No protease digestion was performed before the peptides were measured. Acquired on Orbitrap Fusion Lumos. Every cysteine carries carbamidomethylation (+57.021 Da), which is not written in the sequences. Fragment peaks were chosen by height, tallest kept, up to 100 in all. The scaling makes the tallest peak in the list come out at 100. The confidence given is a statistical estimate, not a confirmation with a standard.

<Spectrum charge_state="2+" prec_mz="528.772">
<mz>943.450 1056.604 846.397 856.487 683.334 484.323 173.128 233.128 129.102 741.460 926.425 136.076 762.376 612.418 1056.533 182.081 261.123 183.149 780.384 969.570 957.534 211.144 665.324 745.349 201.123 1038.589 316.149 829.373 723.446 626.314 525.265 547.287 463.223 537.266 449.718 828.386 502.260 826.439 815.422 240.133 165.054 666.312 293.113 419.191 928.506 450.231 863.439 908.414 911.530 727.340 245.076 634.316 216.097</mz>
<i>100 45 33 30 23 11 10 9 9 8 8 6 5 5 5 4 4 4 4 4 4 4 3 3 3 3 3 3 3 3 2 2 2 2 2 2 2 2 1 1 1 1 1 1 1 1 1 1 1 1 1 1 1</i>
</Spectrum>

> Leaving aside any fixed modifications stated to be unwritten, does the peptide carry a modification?
Modifications to report: none.

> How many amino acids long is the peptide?
The peptide has 9 residues.

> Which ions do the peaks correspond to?
136.076 Imm-Y
182.081 y1
183.149 a2
211.144 b2
216.097 int. SQ
233.128 int. PY-CO
261.123 int. PY
293.113 y2-NH3
419.191 int. PYGT
450.231 int. YGTK
463.223 y8-H2O++
525.265 y4
547.287 int. PYGTK
626.314 y5
634.316 int. PYGTKS
665.324 y6-H2O
666.312 y6-NH3
683.334 y6
828.386 y7-H2O
829.373 y7-NH3
846.397 y7
926.425 y8-NH3
943.450 y8
1056.533 precursor

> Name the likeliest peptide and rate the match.
* IPYGTKSQY - very high

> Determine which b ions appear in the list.
b2.

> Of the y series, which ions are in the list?
y1, y4, y5, y6, y7 and y8.